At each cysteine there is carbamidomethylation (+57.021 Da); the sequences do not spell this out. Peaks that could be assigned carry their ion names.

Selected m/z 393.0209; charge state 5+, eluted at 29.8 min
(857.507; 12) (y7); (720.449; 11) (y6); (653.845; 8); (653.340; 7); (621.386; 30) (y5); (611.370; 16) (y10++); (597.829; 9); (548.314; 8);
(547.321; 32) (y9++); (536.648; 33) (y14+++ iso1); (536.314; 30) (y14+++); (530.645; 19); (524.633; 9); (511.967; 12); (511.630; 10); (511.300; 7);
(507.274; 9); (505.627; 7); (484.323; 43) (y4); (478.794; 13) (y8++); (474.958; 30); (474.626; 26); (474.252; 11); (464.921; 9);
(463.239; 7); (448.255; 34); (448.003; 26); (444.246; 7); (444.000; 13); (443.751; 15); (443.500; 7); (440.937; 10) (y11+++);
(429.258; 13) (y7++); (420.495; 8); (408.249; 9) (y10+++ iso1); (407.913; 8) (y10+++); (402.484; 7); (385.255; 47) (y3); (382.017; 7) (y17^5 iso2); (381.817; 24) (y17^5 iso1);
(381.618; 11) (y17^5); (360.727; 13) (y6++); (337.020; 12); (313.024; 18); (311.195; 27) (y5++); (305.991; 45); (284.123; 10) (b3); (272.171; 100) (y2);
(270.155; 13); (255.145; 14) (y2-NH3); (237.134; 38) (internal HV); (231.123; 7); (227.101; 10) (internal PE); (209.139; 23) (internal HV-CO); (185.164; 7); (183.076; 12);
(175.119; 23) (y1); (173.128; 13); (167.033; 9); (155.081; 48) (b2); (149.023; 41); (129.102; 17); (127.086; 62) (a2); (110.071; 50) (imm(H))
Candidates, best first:
- GPEAGQTVKHVHVHVLPR [secure, 99%]
Chemical formula: C87H141N29O23
Error: -3.8 ppm
Matched intensity: 61%
Backbone bonds with an ion: 15 of 17
Organism: Homo sapiens
Precursor neutral mass: 1960.068 Da
Order not shown by the fragments: G5-T7

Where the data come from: The sample is from Homo sapiens. The fragments were produced by HCD.